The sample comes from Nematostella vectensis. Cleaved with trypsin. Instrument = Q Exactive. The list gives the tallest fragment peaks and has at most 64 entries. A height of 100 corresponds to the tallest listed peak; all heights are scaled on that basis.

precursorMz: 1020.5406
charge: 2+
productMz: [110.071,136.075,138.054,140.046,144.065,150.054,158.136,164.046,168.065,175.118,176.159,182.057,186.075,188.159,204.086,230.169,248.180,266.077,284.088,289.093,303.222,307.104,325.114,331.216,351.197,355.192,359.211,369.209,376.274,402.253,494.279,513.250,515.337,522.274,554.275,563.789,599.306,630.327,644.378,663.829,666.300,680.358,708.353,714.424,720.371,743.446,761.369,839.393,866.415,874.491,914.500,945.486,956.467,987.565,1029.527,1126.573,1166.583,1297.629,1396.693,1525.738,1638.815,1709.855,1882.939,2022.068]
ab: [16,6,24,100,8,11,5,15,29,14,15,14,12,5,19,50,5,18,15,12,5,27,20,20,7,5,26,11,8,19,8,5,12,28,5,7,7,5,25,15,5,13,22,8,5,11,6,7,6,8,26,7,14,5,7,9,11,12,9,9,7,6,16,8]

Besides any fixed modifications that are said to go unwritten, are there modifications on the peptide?
Yes. What should be reported: a TMT 6/10/11-plex tag on the N-terminus.

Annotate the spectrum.
imm(H) 110.07, y1 175.12, intact tag 230.17, a1 303.22, b1 331.22, b2 402.25, b3 515.34, b8^2+ 563.79, b9^2+ 599.31, b4 644.38, b10^2+ 663.83, y6 714.42, b11^2+ 720.37, b5 743.45, b6 874.49, y8 914.50, y9 1029.53, b8 1126.57, y10 1166.58, y11 1297.63, y12 1396.69, y13 1525.74, y14 1638.82, y15 1709.86

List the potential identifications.
(tmt)-TAIEVMHDAELLNQAR (0.99)